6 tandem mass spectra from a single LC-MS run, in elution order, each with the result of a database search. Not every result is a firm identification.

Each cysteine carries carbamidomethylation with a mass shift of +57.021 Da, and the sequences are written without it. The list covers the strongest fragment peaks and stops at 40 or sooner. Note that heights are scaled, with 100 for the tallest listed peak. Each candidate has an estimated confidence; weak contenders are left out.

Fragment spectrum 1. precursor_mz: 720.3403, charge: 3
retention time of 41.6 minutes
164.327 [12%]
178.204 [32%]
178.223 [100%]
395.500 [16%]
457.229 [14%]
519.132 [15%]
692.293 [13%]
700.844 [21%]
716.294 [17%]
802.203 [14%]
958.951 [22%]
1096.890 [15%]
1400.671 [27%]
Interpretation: NQEQMKPLEEK[+114.0429]QEEER (60%); something else (40%)
Marked peaks: 700.844 [y10++] | 958.951 [y14++] | 1400.671 [y10]

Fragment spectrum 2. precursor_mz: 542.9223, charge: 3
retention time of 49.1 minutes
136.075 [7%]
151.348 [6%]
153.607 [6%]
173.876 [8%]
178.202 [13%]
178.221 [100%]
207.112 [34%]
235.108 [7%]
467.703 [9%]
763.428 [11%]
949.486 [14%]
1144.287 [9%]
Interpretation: SFANEEGEAQK[+114.0429]FR (90%)
Modifications: a diglycine remnant of ubiquitin on K11
Elemental formula: C69H103N21O25
Error: +1.0 ppm
Intensity explained: 30%
Species: Homo sapiens
Order taken from the database: S1-F2, A3-E6, G7-E8, A9-R13
Marked peaks: 207.112 [a2] | 235.108 [b2] | 763.428 [y5] | 949.486 [y7]

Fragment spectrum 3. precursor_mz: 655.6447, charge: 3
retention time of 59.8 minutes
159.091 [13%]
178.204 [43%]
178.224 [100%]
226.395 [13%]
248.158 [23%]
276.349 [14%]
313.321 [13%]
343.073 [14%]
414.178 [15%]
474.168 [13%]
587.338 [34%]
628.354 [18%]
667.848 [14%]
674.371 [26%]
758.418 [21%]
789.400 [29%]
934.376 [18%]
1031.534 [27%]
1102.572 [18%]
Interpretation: KCDSWWAK[+114.0429]DSPLETK (90%)
Modifications: a diglycine remnant of ubiquitin on K8
Elemental formula: C86H129N23O28S
Error: +1.3 ppm
Intensity explained: 43%
Species: Homo sapiens
Order taken from the database: K1-W6, P11-E13, T14-K15
Marked peaks: 159.091 [imm W] | 248.158 [y2] | 474.168 [b4-NH3] | 587.338 [y5] | 674.371 [y6] | 789.400 [y7] | 934.376 [b7] | 1031.534 [y8] | 1102.572 [y9]

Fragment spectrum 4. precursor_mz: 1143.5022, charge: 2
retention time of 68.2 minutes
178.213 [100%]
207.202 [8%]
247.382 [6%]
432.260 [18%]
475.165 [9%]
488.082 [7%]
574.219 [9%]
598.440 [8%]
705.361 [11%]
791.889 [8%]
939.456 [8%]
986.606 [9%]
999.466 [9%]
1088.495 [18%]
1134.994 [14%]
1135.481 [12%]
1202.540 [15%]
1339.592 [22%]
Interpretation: [+42.0106]-MDWVMK[+114.0429]HNGPNDASDGTVR (90%)
Modifications: acetylation on the N-terminus and a diglycine remnant of ubiquitin on K6
Elemental formula: C94H144N30O33S2
Error: -2.4 ppm
Intensity explained: 36%
Species: Homo sapiens
Order taken from the database: M1-D2, V4-K6, G9-D15, G16-R19
Marked peaks: 432.260 [y4] | 475.165 [b3] | 999.466 [y17++] | 1088.495 [y11] | 1134.994 [precursor-NH3++] | 1202.540 [y12] | 1339.592 [y13]

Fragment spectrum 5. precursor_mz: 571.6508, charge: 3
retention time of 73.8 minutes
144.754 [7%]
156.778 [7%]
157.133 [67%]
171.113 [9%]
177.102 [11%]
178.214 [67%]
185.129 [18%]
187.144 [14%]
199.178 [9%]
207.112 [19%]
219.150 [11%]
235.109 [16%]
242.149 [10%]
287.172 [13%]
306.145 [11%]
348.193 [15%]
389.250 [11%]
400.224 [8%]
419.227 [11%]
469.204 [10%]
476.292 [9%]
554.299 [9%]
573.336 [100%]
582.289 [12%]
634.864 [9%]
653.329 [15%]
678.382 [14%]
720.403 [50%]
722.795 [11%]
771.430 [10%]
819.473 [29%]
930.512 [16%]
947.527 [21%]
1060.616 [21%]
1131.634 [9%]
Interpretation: AIYAYALQVFPSK[+114.0429]K (98%)
Modifications: a diglycine remnant of ubiquitin on K13
Elemental formula: C82H125N19O21
Error: +0.5 ppm
Intensity explained: 70%
Species: Homo sapiens
Order taken from the database: A1-I2, P11-S12, K13-K14
Marked peaks: 157.133 [a2] | 185.129 [b2] | 207.112 [internal YA-CO] | 235.109 [internal YA] | 242.149 [internal LQ] | 287.172 [y4++] | 306.145 [internal AYA] | 348.193 [b3] | 389.250 [y2] | 419.227 [b4] | 469.204 [internal YAYA] | 554.299 [a5] | 573.336 [y4] | 582.289 [b5] | 653.329 [b6] | 720.403 [y5] | 819.473 [y6] | 930.512 [y7-NH3] | 947.527 [y7] | 1060.616 [y8]

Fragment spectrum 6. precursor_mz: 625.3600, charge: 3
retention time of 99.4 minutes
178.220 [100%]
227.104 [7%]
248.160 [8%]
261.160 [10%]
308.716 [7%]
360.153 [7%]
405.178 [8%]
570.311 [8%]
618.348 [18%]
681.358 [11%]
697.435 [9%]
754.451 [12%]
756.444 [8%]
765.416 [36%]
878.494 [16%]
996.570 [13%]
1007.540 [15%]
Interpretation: LDK[+114.0429]VLALELFEQITK (90%)
Modifications: a diglycine remnant of ubiquitin on K3
Elemental formula: C86H144N20O26
Error: +1.1 ppm
Intensity explained: 47%
Species: Homo sapiens
Order taken from the database: L1-A6, E11-I13, T14-K15
Marked peaks: 248.160 [y2] | 261.160 [internal LF] | 405.178 [internal FEQ] | 618.348 [y5] | 754.451 [b6] | 765.416 [y6] | 878.494 [y7] | 996.570 [b8] | 1007.540 [y8]

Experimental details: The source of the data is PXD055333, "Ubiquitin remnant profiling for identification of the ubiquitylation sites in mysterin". Sample source (organism): Homo sapiens. The sample: strain: HEK293T; material: cells; genotype: mysterin RING finger mutant (H4014N) overexpression; extract: K-ε-GG ubiquitin remnant peptide enrichment. Proteolytic enzyme: trypsin. Data were collected with HCD fragmentation on Orbitrap Fusion Lumos.